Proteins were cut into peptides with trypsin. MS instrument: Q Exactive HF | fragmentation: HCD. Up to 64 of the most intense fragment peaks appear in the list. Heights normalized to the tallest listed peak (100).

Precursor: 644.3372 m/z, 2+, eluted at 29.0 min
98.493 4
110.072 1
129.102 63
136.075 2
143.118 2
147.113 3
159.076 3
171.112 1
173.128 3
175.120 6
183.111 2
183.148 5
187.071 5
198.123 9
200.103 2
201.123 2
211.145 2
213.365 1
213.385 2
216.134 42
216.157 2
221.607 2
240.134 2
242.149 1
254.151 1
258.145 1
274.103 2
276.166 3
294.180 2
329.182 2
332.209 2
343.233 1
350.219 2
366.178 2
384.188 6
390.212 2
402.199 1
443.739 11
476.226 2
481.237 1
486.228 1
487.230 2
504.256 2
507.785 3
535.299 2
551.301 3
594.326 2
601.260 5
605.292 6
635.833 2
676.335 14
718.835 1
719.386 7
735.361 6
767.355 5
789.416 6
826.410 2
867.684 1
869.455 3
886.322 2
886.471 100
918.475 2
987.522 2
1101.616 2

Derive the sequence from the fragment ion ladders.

Precursor neutral mass is 1286.660 Da (m/z 644.3372, charge state 2+).

y series read C-terminus first; origin at water plus a proton (19.018):
y1 175.120: +156.102 = R
y2 276.166: +101.046 = T
y3 390.212: +114.046 = N
y4 504.256: +114.044 = N
y5 605.292: +101.036 = T
y6 676.335: +71.043 = A
y7 789.416: +113.081 = L/I
y8 886.471: +97.055 = P
y10 1101.616: +215.145 = maybe K + S; order not shown
From the end of the y ladder to the whole peptide (MH+): 186.05 = maybe A + D, or E + G; order not shown

Take a proton (1.007) as the start and read the b series from the N-terminus:
b 187.071: +186.064 = maybe W, or A + D, or E + G; order not shown
b 274.103: +87.032 = S
b 402.199: +128.096 = K

That gives [186.064 Da]SKPLATNNTR; these steps do not settle the rest. Read L as L or I.

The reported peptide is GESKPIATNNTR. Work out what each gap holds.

186.064 = GE (calculated 186.064)
The peptide's calculated mass is 1286.658 Da.

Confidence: near certain, 99%
Matched peaks: 175.120 = y1, 276.166 = y2, 390.212 = y3, 504.256 = y4, 605.292 = y5, 676.335 = y6, 789.416 = y7, 886.471 = y8, 443.739 = y8++, 507.785 = y9++, 1101.616 = y10, 551.301 = y10++, 187.071 = b2, 274.103 = b3, 402.199 = b4, 487.230 = y4-NH3, 869.455 = y8-NH3, 384.188 = b4-H2O, 481.237 = b5-H2O, 594.326 = b6-H2O, 159.076 = a2, 635.833 = p-NH3++, 183.148 = internal-PI-CO, 198.123 = internal-SK-H2O, 211.145 = internal-PI, 216.134 = internal-SK